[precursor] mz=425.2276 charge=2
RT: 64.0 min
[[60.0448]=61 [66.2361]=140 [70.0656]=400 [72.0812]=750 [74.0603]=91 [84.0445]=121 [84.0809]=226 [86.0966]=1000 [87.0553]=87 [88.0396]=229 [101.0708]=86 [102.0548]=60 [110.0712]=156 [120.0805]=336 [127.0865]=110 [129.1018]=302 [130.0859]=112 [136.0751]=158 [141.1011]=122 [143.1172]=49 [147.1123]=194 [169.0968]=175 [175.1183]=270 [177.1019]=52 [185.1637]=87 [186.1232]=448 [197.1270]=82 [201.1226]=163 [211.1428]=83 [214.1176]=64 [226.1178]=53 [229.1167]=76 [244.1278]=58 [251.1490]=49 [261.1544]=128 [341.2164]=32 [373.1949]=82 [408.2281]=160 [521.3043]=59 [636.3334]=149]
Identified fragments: 147.11 y1 +K; 261.15 y2 +N; 521.30 y4 +IF; 636.33 y5 +D; 214.12 b2 +NV; 129.10 y1-H2O; 130.09 y1-NH3; 244.13 y2-NH3; 87.06 a1; 186.12 a2; 201.12 int(DI-CO); 229.12 int(DI); 72.08 Imm-V; 84.08 Imm-K-NH3; 86.10 Imm-L/I; 88.04 Imm-D; 120.08 Imm-F
Peptide call: NVDIFNK
Estimated probability: 0.99
Molecular formula: C38H60N10O12
Matched intensity: 62%
Protein match: Sentrin-specific protease 3 (Senp3, Q9EP97)
Residues: 441-447
Species: Mus musculus
Precursor neutral mass: 848.441 Da
Order taken from the database: N1-V2, I4-F5

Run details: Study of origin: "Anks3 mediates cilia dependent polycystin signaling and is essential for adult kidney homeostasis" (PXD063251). Species sampled: Mus musculus. Experimental condition: strain: Pkd1 flox/flox; Pax8rtTA; TetOCre; material: primary kidney cell culture; extract: anti-Anks3 immunoprecipitate, 75 kDa gel band. Digestion: trypsin. Instrument = Q Exactive Plus.